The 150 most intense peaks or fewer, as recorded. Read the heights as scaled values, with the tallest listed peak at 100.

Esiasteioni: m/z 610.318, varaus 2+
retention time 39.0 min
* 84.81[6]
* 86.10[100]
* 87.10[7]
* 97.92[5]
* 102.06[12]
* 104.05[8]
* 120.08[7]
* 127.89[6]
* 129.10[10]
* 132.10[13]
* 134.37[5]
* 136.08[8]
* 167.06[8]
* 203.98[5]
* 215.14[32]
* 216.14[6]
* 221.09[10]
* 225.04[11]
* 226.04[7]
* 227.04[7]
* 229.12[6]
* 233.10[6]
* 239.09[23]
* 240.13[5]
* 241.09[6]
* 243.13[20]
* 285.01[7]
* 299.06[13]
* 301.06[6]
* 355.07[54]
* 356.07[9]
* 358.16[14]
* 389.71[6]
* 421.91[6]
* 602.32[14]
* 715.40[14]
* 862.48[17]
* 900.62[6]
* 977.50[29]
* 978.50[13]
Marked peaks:
132.10: y1 +L
602.32: y5
862.48: y7 +FI
977.50: y8 +D
243.13: b2 +LE
358.16: b3 +D
215.14: a2
86.10: imm(L/I)
102.06: imm(E)
120.08: imm(F)
87.10: imm(L/I) M+1
216.14: a2 M+1
978.50: y8 M+1
Peptide candidates:
  LEDFIENARL (99%)
Formula: C54H86N14O18 | Intensity explained: 52% | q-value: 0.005 | Taxon: Homo sapiens | Neutral mass: 1218.621 Da

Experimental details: This sample is of Homo sapiens origin. Sample details: material: kidney tumour tissue; clinical group: renal cell carcinoma; extract: HLA class I immunopeptides (W6/32 immunoprecipitation); fraction: 6. The peptides went into the measurement without being digested by a protease. Acquisition instrument: Q Exactive HF.